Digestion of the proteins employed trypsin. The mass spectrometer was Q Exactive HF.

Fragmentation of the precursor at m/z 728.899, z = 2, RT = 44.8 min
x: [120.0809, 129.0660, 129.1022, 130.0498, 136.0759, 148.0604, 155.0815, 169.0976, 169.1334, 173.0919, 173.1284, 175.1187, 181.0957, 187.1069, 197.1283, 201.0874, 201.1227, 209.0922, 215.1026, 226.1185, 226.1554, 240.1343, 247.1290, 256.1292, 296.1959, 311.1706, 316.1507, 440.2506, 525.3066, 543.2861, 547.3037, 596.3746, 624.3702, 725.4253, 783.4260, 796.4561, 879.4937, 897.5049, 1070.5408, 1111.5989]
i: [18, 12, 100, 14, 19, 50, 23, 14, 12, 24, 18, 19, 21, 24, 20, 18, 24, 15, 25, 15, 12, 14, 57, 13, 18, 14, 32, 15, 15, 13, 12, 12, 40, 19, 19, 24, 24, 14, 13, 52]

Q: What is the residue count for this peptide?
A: 14 residues in total.

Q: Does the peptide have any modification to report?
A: No, none to report.

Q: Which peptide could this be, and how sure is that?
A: AEKPVVTATVDVVE 99%

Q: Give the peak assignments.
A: 247.1290: y2, 1111.5989: b11, 148.0604: y1, 624.3702: b6, 316.1507: internal-TVD, 215.1026: internal-VD, 879.4937: b9-H2O, 796.4561: b8, 173.0919: a2, 201.1227: internal-VT, 187.1069: internal-VD-CO, 197.1283: internal-PV, 725.4253: b7, 296.1959: internal-PVV, 173.1284: internal-VT-CO, 201.0874: b2, 440.2506: b9-H2O(2+), 525.3066: b5, 311.1706: b3-H2O, 897.5049: b9, 130.0498: y1-H2O, 169.1334: internal-PV-CO, 547.3037: b11-H2O(2+), 226.1554: internal-KP, 596.3746: a6